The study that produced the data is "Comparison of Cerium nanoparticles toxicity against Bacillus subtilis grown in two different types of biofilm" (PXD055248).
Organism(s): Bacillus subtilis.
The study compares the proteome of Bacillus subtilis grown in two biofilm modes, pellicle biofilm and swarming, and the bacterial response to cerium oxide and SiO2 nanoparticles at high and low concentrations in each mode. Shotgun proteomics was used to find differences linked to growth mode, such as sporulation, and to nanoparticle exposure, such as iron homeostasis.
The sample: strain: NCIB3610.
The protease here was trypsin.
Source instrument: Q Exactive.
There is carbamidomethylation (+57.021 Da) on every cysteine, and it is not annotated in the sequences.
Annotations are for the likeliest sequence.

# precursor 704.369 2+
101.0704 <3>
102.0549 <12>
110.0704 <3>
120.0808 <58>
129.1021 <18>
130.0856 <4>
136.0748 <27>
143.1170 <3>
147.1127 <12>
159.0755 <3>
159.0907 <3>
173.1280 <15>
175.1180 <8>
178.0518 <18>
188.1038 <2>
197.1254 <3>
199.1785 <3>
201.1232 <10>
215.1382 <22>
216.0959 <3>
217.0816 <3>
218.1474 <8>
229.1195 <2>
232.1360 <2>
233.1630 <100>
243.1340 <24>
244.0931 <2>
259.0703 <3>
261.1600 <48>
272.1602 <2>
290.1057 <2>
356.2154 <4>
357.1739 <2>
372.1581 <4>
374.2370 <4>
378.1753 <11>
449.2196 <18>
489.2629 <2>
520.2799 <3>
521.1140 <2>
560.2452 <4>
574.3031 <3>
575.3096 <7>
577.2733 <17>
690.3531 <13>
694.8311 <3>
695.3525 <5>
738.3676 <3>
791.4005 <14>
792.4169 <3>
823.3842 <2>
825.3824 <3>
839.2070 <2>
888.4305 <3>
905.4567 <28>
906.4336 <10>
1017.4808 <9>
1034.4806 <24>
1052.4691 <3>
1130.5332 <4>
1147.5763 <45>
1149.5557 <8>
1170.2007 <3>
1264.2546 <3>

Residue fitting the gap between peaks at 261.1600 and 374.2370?
A difference of 113.0770 is observed; it matches leucine or isoleucine (L/I), residue mass 113.0841.

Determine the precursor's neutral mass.
By the relation M = (m/z − 1.00728) × 2, M is 1406.723 Da.

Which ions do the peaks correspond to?
233.1630 a2 | 120.0808 immonium F | 261.1600 b2 | 1147.5763 y10 | 905.4567 y8 | 243.1340 int. LE | 1034.4806 y9 | 215.1382 int. TL | 449.2196 y4 | 129.1021 y1-H2O | 577.2733 y5 | 791.4005 y7 | 690.3531 y6 | 102.0549 immonium E | 147.1127 y1 | 378.1753 y3 | 201.1232 y2-NH3 | 1017.4808 y9-NH3 | 218.1474 y2 | 695.3525 precursor-H2O++ | 1130.5332 y10-NH3 | 130.0856 y1-NH3 | 374.2370 b3 | 560.2452 y5-NH3 | 356.2154 int. ILE | 197.1254 int. TL-H2O | 888.4305 y8-NH3 | 101.0704 immonium Q | 216.0959 int. NT | 574.3031 y10++ | 357.1739 int. LEN | 244.0931 int. EN | 188.1038 int. NT-CO

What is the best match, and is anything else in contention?
FILENTLQACAK
Est. probability: 0.99
Other candidates: -

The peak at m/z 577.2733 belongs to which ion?
The signal at m/z 577.2733 corresponds to y5, namely the last 5 residues (QACAK), charge 1+.